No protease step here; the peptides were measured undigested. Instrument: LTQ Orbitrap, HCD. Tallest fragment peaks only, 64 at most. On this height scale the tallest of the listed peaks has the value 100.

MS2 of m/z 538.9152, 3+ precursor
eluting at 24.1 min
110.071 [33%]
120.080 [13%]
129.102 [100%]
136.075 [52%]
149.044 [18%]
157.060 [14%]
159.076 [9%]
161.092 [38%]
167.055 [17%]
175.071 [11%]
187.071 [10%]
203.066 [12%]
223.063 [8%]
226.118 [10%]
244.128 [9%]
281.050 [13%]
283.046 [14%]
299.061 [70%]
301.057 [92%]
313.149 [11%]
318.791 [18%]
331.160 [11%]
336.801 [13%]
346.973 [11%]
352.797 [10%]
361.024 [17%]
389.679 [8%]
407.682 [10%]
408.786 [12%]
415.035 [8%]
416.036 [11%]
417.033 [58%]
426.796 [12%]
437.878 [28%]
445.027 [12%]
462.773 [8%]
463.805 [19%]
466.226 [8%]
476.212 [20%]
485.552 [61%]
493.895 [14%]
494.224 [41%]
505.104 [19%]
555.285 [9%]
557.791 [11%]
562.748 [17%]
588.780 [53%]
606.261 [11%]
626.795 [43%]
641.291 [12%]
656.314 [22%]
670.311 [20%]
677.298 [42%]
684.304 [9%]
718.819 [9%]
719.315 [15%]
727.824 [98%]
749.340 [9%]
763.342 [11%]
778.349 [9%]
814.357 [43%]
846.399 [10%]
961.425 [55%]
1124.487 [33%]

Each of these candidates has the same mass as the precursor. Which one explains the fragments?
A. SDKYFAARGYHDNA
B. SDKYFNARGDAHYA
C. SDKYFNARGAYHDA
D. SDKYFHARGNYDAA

D; SDKYFHARGNYDAA. Matches (b and y ions) = 5 for A, 5 for B, 5 for C and 11 for D.

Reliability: 0.99
Peak identities:
161.092 → y2 +AA
203.066 → b2 +SD
331.160 → b3 +K
494.224 → b4 +Y
641.291 → b5 +F
778.349 → b6 +H
389.679 → b6^2
588.780 → b10^2
670.311 → b11^2 +Y
727.824 → b12^2 +D
763.342 → b13^2 +A
313.149 → b3-18
476.212 → b4-18
718.819 → b12-18^2
719.315 → b12-17^2
175.071 → a2
466.226 → a4
110.071 → imm. H
120.080 → imm. F
136.075 → imm. Y